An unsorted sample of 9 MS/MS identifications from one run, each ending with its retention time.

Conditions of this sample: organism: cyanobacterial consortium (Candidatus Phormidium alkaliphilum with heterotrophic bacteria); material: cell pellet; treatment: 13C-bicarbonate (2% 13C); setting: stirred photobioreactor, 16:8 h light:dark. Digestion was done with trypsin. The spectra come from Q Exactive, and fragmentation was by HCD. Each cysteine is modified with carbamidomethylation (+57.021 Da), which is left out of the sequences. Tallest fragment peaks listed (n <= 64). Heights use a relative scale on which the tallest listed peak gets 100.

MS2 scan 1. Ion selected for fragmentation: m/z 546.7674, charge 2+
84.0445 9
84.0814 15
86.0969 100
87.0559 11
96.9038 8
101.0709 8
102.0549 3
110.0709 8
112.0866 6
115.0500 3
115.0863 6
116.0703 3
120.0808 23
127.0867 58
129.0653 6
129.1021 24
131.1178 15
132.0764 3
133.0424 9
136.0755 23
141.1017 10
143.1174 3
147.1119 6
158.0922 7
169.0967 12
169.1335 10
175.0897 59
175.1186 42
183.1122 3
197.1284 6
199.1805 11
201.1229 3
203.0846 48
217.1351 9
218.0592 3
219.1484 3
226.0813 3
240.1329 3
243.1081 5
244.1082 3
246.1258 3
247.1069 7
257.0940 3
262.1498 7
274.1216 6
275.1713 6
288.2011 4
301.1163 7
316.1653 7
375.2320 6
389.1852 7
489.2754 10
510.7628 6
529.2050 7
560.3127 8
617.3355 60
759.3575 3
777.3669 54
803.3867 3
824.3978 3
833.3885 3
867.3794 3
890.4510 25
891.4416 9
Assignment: AMLCGANLSR (0.99)
Ions assigned: [(86.0969, "Imm-L/I"), (617.3355, "y6"), (175.0897, "a2"), (777.3669, "y7"), (203.0846, "b2"), (175.1186, "y1"), (890.4510, "y8"), (87.0559, "Imm-N"), (489.2754, "y4"), (133.0424, "Imm-C(cam)"), (101.0709, "GA-CO internal"), (560.3127, "y5"), (316.1653, "b3"), (262.1498, "y2"), (158.0922, "y1-NH3"), (389.1852, "y7(2+)"), (375.2320, "y3"), (129.0653, "GA internal"), (274.1216, "LC internal"), (112.0866, "Imm-R-NH3"), (243.1081, "GAN internal"), (246.1258, "LC-CO internal"), (759.3575, "y7-H2O"), (201.1229, "LS internal"), (218.0592, "CG internal"), (183.1122, "LS-H2O internal")]
RT: 80.0 min

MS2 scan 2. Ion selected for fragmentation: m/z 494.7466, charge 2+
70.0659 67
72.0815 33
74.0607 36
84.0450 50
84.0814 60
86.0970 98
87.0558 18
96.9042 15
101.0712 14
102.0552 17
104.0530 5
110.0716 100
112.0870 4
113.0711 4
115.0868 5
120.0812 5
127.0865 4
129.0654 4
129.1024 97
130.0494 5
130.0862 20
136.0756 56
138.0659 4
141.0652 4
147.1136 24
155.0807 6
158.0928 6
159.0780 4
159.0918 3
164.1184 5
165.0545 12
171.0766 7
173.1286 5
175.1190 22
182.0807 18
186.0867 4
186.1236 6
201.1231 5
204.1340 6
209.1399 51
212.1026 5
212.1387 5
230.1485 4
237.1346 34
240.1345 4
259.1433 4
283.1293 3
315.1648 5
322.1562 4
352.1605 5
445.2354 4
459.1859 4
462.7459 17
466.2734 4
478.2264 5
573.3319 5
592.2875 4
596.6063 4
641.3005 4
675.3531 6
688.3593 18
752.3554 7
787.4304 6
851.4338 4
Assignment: HVDM[+15.9949]TLTR (0.95)
Ions assigned: [(110.0716, "Imm-H"), (86.0970, "Imm-L/I"), (209.1399, "a2"), (74.0607, "Imm-T"), (237.1346, "b2"), (72.0815, "Imm-V"), (175.1190, "y1"), (688.3593, "y6-CH4SO"), (462.7459, "parent-CH4SO(2+)"), (752.3554, "y6"), (787.4304, "y7-CH4SO"), (158.0928, "y1-NH3"), (573.3319, "y5-CH4SO"), (352.1605, "b3"), (104.0530, "Imm-M"), (851.4338, "y7"), (112.0870, "Imm-R-NH3"), (259.1433, "y2-NH3")]
RT: 44.9 min

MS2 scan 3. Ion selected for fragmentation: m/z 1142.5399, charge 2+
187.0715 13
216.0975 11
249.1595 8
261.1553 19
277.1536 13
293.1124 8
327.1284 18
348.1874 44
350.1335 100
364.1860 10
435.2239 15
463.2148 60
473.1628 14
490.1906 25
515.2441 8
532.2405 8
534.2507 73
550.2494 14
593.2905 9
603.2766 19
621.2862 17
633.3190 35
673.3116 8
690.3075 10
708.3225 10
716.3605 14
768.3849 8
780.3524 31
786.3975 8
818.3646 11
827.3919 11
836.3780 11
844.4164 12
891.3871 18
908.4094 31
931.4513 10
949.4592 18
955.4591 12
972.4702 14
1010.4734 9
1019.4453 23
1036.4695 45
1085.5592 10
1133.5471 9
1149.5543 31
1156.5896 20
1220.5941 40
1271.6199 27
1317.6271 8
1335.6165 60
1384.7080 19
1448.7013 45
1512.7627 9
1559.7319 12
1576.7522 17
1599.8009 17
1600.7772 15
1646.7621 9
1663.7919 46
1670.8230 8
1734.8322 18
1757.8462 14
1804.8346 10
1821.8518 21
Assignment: GEYLSASQLDALQQM[+15.9949]VADSNK (0.99)
Ions assigned: [(350.1335, "b3"), (534.2507, "y5"), (463.2148, "b4"), (1335.6165, "y12"), (1663.7919, "y15"), (1036.4695, "y9"), (1448.7013, "y13"), (348.1874, "y3"), (1220.5941, "y11"), (633.3190, "y6"), (1149.5543, "y10"), (908.4094, "y8"), (780.3524, "y7"), (1271.6199, "y12-CH4SO"), (1019.4453, "y9-NH3"), (1821.8518, "b17"), (1156.5896, "y11-CH4SO"), (261.1553, "y2"), (1384.7080, "y13-CH4SO"), (603.2766, "b6-H2O"), (1734.8322, "y16"), (891.3871, "y8-NH3"), (949.4592, "b9"), (1599.8009, "y15-CH4SO"), (1576.7522, "y14"), (621.2862, "b6"), (435.2239, "a4"), (716.3605, "y7-CH4SO"), (550.2494, "b5"), (972.4702, "y9-CH4SO"), (187.0715, "b2"), (277.1536, "YL internal"), (1559.7319, "y14-NH3"), (844.4164, "y8-CH4SO"), (836.3780, "b8"), (216.0975, "SQ internal"), (818.3646, "b8-H2O"), (690.3075, "b7-H2O"), (364.1860, "YLS internal"), (708.3225, "b7"), (931.4513, "b9-H2O"), (1085.5592, "y10-CH4SO"), (1804.8346, "b17-NH3"), (1512.7627, "y14-CH4SO"), (593.2905, "a6"), (1646.7621, "y15-NH3"), (1670.8230, "y16-CH4SO"), (293.1124, "EY internal"), (249.1595, "YL-CO internal"), (532.2405, "b5-H2O")]
RT: 159.2 min

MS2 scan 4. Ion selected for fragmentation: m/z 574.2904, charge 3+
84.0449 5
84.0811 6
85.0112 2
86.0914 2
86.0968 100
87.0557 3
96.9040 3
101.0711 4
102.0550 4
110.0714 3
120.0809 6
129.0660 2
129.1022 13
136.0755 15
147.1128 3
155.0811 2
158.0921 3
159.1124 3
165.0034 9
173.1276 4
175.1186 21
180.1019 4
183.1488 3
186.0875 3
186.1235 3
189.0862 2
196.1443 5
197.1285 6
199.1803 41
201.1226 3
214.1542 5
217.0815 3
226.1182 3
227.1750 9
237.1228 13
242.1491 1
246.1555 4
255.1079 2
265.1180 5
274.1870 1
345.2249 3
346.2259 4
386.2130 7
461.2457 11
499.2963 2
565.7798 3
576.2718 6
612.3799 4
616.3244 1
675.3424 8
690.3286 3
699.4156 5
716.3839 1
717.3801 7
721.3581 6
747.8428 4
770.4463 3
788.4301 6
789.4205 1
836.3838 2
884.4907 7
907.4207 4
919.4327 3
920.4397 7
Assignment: LLDTSCDKIVDTANR (0.99)
Ions assigned: [(86.0968, "Imm-L/I"), (199.1803, "a2"), (175.1186, "y1"), (461.2457, "y4"), (227.1750, "b2"), (675.3424, "y6"), (84.0811, "Imm-K-NH3"), (576.2718, "y5"), (788.4301, "y7"), (747.8428, "y13(2+)"), (186.0875, "AN internal"), (690.3286, "y12(2+)"), (158.0921, "y1-NH3"), (217.0815, "DT internal"), (87.0557, "Imm-N"), (189.0862, "TS internal")]
Looks chimeric with: TYNASLIPNR/2 at m/z 574.81, with b2 265.1180, y3 386.2130, y4 499.2963, y5 612.3799, y6 699.4156, y7 770.4463, y8 884.4907
RT: 90.3 min

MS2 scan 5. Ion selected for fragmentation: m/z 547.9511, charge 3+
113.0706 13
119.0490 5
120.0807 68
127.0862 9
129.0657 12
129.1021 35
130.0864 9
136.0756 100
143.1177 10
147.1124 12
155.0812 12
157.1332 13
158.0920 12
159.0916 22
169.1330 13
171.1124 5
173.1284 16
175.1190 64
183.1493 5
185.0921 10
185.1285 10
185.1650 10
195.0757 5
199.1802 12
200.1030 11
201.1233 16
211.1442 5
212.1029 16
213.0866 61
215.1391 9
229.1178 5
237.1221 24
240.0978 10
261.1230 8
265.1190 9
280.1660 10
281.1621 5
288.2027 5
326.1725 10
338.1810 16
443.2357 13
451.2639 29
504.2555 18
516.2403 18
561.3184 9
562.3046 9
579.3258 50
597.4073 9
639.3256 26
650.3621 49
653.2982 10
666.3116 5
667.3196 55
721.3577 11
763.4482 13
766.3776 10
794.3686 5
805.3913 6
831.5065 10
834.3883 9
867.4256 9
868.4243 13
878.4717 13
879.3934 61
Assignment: FREAYPDLAQLYR (0.99)
Ions assigned: [(136.0756, "Imm-Y"), (120.0807, "Imm-F"), (175.1190, "y1"), (213.0866, "PD internal"), (879.3934, "b7"), (667.3196, "b5"), (579.3258, "y4"), (650.3621, "y5"), (451.2639, "y3"), (639.3256, "a5"), (504.2555, "b4"), (338.1810, "y2"), (201.1233, "DL-CO internal"), (157.1332, "LA-CO internal"), (763.4482, "y6"), (878.4717, "y7"), (158.0920, "y1-NH3"), (200.1030, "AQ internal"), (185.1285, "LA internal"), (185.0921, "PD-CO internal"), (326.1725, "PDL internal"), (562.3046, "y4-NH3"), (261.1230, "YP internal"), (229.1178, "DL internal")]
RT: 130.1 min

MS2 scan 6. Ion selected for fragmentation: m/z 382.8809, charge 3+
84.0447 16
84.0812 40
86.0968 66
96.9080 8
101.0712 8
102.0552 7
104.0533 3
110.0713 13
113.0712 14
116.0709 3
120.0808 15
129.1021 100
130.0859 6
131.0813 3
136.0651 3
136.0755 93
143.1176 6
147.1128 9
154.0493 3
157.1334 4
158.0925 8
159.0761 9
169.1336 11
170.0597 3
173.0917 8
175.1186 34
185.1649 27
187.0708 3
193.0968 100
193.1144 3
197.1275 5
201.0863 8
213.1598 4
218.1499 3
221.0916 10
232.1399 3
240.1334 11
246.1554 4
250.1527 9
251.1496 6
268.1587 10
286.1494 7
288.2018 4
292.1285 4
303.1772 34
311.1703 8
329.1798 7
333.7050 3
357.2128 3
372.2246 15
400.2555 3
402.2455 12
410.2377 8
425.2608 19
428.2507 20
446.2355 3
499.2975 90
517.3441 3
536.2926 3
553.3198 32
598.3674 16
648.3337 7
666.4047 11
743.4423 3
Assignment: GYAEKVPVAGR (0.99)
Ions assigned: [(193.0968, "a2"), (136.0755, "Imm-Y"), (499.2975, "y5"), (84.0812, "Imm-K-NH3"), (303.1772, "y3"), (175.1186, "y1"), (428.2507, "y8(2+)"), (84.0447, "Imm-E-H2O"), (598.3674, "y6"), (402.2455, "y4"), (169.1336, "VP-CO internal"), (221.0916, "b2"), (250.1527, "y5(2+)"), (173.0917, "AE-CO internal"), (311.1703, "AEK-H2O internal"), (158.0925, "y1-NH3"), (201.0863, "AE internal"), (286.1494, "y3-NH3"), (648.3337, "b6"), (102.0552, "Imm-E"), (329.1798, "AEK internal"), (197.1275, "VP internal"), (292.1285, "b3"), (193.1144, "y4-NH3(2+)"), (232.1399, "y2"), (357.2128, "EKV internal")]
RT: 56.2 min

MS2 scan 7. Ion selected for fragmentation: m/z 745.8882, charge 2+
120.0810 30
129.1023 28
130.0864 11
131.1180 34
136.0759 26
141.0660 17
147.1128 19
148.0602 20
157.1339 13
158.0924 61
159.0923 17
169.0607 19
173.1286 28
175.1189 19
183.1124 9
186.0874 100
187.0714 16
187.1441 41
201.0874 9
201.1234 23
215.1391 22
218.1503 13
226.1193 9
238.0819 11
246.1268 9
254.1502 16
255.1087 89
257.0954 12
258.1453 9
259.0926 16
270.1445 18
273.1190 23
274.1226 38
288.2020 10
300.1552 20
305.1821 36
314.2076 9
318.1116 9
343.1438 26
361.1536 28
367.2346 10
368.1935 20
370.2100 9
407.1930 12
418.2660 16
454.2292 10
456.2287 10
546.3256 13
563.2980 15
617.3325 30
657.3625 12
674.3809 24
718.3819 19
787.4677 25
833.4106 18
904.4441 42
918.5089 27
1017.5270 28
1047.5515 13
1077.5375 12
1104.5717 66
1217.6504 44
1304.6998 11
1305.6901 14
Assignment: LCSLLADTPLMEK (0.90)
Ions assigned: [(1217.6504, "y11"), (904.4441, "y8"), (274.1226, "b2"), (617.3325, "y5"), (1017.5270, "y9"), (129.1023, "y1-H2O"), (361.1536, "b3"), (343.1438, "b3-H2O"), (300.1552, "LAD internal"), (147.1128, "y1"), (718.3819, "y6"), (833.4106, "y7"), (407.1930, "y3"), (130.0864, "y1-NH3"), (456.2287, "b4-H2O"), (258.1453, "y2-H2O"), (314.2076, "SLL internal"), (246.1268, "a2")]
Looks chimeric with: NASLGEMIQQLSAK/2 at m/z 745.39, with b2 186.0874, y2 218.1503, b3 273.1190, y3 305.1821, y4 418.2660, y5 546.3256, y6 674.3809, y7 787.4677, y8 918.5089, y9 1047.5515, y10 1104.5717
RT: 156.7 min

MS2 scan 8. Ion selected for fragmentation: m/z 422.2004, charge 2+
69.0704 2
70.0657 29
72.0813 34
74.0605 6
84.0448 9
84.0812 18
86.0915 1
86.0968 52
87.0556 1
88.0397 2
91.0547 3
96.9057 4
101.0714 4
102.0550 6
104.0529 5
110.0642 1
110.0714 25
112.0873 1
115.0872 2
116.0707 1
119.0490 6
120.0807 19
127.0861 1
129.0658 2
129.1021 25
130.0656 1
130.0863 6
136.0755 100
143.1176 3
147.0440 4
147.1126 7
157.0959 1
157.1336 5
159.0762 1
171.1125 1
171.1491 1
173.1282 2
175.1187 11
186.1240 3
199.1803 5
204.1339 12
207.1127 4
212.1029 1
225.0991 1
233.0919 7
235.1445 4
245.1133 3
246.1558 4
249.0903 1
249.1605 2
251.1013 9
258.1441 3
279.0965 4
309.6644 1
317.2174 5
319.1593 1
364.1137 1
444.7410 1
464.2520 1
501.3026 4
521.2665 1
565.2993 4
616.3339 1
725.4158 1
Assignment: YDTM[+15.9949]LGK (0.99)
Ions assigned: [(136.0755, "Imm-Y"), (86.0968, "Imm-L/I"), (129.1021, "y1-H2O"), (84.0812, "Imm-K-NH3"), (204.1339, "y2"), (251.1013, "a2"), (147.1126, "y1"), (130.0863, "y1-NH3"), (74.0605, "Imm-T"), (104.0529, "Imm-M"), (317.2174, "y3"), (279.0965, "b2"), (565.2993, "y5"), (501.3026, "y5-CH4SO"), (186.1240, "y2-H2O"), (143.1176, "LG-CO internal"), (88.0397, "Imm-D"), (249.0903, "TM[+15.9949] internal"), (171.1125, "LG internal"), (364.1137, "DTM[+15.9949] internal"), (464.2520, "y4")]
RT: 56.2 min

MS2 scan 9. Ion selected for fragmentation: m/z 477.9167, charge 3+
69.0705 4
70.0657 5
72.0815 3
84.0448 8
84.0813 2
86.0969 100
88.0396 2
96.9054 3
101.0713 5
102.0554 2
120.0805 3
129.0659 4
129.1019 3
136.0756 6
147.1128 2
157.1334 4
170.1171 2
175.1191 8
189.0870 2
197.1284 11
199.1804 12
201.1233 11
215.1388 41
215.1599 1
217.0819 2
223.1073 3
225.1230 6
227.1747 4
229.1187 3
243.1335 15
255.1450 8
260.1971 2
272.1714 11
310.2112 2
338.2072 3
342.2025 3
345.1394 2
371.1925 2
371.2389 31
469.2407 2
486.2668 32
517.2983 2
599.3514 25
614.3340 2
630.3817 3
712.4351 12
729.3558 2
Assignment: SEQTDQILEQLK (0.99)
Ions assigned: [(86.0969, "Imm-L/I"), (84.0448, "Imm-E-H2O"), (101.0713, "Imm-Q"), (630.3817, "y5"), (129.1019, "y1-H2O"), (517.2983, "y4"), (147.1128, "y1"), (260.1971, "y2"), (371.1925, "LEQ internal"), (102.0554, "Imm-E"), (189.0870, "a2"), (345.1394, "b3"), (84.0813, "Imm-K-NH3"), (217.0819, "b2"), (88.0396, "Imm-D")]
Looks chimeric with: EIIIDVPR/2 at m/z 477.78, with y1 175.1191, b2 243.1335, y2 272.1714, y3 371.2389, y4 486.2668, y5 599.3514, y6 712.4351
RT: 125.5 min